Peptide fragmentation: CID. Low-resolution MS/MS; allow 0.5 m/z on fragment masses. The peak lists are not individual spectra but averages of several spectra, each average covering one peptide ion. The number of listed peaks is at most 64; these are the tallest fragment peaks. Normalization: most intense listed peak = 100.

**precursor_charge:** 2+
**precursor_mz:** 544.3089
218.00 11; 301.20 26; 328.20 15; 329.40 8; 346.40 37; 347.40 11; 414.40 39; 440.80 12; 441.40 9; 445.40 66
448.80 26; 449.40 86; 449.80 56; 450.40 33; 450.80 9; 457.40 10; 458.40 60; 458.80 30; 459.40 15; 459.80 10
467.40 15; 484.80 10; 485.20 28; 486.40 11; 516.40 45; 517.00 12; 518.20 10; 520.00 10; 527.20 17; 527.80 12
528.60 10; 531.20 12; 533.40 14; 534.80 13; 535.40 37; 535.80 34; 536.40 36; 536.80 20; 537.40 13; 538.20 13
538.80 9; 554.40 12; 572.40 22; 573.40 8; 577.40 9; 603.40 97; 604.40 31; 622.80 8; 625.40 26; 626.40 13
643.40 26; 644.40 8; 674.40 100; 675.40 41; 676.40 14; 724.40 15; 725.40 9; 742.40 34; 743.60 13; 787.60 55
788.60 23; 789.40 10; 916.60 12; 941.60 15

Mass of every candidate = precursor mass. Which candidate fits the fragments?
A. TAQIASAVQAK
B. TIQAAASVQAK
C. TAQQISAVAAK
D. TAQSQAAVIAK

Choice A, TAQIASAVQAK.

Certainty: high
Ions assigned:
| m/z | ion |
|---|---|
| 346.40 | y3 |
| 445.40 | y4 |
| 516.40 | y5 |
| 603.40 | y6 |
| 674.40 | y7 |
| 787.60 | y8 |
| 458.40 | y9++ |
| 301.20 | b3 |
| 414.40 | b4 |
| 485.20 | b5 |
| 572.40 | b6 |
| 643.40 | b7 |
| 742.40 | b8 |
| 941.60 | b10 |
| 328.20 | y3-H2O |
| 467.40 | b5-H2O |
| 554.40 | b6-H2O |
| 625.40 | b7-H2O |
| 724.40 | b8-H2O |
| 535.40 | prec-H2O++ |
| 486.40 | b5 M+1 |
| 573.40 | b6 M+1 |
| 604.40 | y6 M+1 |
| 644.40 | b7 M+1 |
| 675.40 | y7 M+1 |
| 743.60 | b8 M+1 |
| 788.60 | y8 M+1 |